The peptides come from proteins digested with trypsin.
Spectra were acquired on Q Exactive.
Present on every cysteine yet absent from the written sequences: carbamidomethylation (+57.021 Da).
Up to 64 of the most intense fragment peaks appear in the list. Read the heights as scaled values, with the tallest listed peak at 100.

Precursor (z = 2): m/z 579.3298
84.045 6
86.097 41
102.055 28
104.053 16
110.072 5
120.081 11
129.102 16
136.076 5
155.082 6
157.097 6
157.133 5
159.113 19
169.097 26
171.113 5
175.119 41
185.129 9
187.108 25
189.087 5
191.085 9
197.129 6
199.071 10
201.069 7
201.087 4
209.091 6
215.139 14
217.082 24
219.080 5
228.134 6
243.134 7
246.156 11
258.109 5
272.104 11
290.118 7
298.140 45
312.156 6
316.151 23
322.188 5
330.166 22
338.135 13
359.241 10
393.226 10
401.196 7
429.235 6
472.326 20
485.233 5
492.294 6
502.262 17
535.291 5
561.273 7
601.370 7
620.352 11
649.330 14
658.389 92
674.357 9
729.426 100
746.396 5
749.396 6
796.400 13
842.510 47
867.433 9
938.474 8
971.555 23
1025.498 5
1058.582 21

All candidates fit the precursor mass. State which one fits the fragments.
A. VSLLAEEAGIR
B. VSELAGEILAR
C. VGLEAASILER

Choose B, VSELAGEILAR.

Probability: 99%
Assigned peaks: 175.119 -> y_1+; 246.156 -> y_2+; 359.241 -> y_3+; 472.326 -> y_4+; 601.370 -> y_5+; 658.389 -> y_6+; 729.426 -> y_7+; 842.510 -> y_8+; 971.555 -> y_9+; 1058.582 -> y_10+; 187.108 -> b_2+; 316.151 -> b_3+; 429.235 -> b_4+; 169.097 -> b_2-H2O+; 298.140 -> b_3-H2O+; 159.113 -> a_2+; 157.133 -> LA-CO internal; 185.129 -> LA internal; 189.087 -> SE-CO internal; 199.071 -> SE-H2O internal; 215.139 -> EL-CO internal; 217.082 -> SE internal; 243.134 -> EL internal; 258.109 -> AGE internal; 312.156 -> SEL-H2O internal; 330.166 -> SEL internal; 84.045 -> Imm-E-H2O; 86.097 -> Imm-L/I; 102.055 -> Imm-E